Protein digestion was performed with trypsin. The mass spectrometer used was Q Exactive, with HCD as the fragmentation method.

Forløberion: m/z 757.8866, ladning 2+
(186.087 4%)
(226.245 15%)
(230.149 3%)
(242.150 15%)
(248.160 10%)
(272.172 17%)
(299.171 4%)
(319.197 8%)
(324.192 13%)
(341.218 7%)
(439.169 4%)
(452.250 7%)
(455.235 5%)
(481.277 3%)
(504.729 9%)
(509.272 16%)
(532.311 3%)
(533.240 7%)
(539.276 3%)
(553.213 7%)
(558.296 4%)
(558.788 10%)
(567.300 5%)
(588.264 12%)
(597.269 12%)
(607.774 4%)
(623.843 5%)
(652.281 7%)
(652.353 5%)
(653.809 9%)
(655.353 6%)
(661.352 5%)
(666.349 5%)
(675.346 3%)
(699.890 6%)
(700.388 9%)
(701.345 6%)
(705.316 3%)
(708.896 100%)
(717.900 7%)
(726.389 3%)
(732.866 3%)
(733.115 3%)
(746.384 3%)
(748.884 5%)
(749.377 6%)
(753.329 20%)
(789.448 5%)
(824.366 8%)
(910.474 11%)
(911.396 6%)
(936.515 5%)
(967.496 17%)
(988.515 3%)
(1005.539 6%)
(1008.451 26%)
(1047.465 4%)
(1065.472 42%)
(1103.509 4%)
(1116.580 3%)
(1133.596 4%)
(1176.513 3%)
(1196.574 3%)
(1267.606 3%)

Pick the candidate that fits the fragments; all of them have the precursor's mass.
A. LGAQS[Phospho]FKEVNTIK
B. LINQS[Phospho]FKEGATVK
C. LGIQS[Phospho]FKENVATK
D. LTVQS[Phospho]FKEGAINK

Answer: C, LGIQS[Phospho]FKENVATK.

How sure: very high, 99%
Fragment assignments:
708.896  prec-H3PO4²⁺
248.160  y2
319.197  y3
749.377  prec-NH3²⁺
1005.539  y9-H3PO4
701.345  y12²⁺
748.884  prec-H2O²⁺
652.353  y12-H3PO4²⁺
567.300  y10-H3PO4²⁺
623.843  y11-H3PO4²⁺
661.352  y6
789.448  y7
936.515  y8
1103.509  y9
299.171  GIQ internal
607.774  y10-NH3²⁺
1133.596  y10-H3PO4
1267.606  b11
532.311  y5
230.149  y2-H2O
481.277  b5-H3PO4
1196.574  b10